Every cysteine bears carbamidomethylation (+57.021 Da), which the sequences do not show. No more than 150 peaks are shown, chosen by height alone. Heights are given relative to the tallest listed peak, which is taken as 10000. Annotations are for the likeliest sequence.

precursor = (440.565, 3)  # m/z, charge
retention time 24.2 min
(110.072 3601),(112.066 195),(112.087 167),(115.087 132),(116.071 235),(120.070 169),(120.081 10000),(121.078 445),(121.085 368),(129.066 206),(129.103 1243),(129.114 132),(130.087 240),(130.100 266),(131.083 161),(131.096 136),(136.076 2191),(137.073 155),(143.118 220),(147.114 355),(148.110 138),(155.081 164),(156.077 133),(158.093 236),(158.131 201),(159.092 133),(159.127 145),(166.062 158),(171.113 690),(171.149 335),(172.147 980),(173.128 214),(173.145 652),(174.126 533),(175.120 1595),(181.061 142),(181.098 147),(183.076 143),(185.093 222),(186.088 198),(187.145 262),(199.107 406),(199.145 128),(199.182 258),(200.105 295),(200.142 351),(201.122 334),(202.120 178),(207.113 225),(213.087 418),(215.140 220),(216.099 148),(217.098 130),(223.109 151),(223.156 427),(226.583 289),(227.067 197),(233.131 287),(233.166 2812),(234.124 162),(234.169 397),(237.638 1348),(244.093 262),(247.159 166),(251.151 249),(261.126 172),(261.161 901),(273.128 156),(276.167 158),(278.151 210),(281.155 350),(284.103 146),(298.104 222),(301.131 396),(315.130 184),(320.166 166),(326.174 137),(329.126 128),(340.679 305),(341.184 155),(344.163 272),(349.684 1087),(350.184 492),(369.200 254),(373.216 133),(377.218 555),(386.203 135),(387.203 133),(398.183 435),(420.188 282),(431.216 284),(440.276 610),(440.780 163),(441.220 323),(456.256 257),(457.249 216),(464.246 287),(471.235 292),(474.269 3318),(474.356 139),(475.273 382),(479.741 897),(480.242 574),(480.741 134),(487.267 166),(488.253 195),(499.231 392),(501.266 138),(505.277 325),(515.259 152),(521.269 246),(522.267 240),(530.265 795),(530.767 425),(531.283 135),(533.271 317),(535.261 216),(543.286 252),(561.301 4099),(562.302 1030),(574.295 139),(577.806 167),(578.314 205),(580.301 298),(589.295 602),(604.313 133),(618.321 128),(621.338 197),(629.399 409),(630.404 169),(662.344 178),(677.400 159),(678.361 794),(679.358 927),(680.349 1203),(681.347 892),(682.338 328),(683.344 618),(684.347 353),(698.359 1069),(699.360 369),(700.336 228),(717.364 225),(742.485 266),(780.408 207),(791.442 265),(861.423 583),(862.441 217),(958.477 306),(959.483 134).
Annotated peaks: 110.07 [imm H] | 112.09 [imm R-NH3] | 120.08 [imm F] | 121.09 [imm F isotope] | 129.11 [imm R] | 136.08 [imm Y] | 158.09 [y1-NH3] | 171.11 [internal TP-CO] | 175.12 [y1] | 181.10 [internal TP-H2O] | 187.15 [internal LT-CO] | 199.11 [internal TP] | 215.14 [internal LT] | 233.13 [internal PY-CO] | 233.17 [a2] | 234.17 [a2 isotope] | 261.13 [internal PY] | 261.16 [b2] | 281.16 [y5++] | 301.13 [internal YH] | 320.17 [y8+++] | 340.68 [y6-H2O++] | 349.68 [y6++] | 350.18 [y6++ isotope] | 398.18 [internal PYH] | 431.22 [y7++] | 464.25 [y4] | 479.74 [y8++] | 480.24 [y8++ isotope] | 480.74 [y8++ 2nd isotope] | 499.23 [internal TPYH] | 530.27 [y9++] | 530.77 [y9++ isotope] | 543.29 [y5-H2O] | 561.30 [y5] | 562.30 [y5 isotope] | 577.81 [y10-H2O++] | 604.31 [b5-H2O] | 680.35 [y6-H2O] | 681.35 [y6-H2O isotope] | 698.36 [y6] | 699.36 [y6 isotope] | 861.42 [y7] | 958.48 [y8] | 959.48 [y8 isotope]
Call: FLTPYHPTTSR [99%]
PTMs: none; Formula: C61H90N16O17; Intensity explained: 56%; Bonds covered: 7 of 10; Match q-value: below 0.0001; Measured neutral mass: 1318.673 Da; Order not fixed by the main ion series: F1-L2, T8-S10

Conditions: Organism of origin: Arabidopsis thaliana. The sample: strain: Col-0; genotype: wild type; treatment: 15N metabolic labelling. The peptides come from proteins digested with trypsin. Acquisition details: instrument Orbitrap Exploris 240, fragmentation HCD.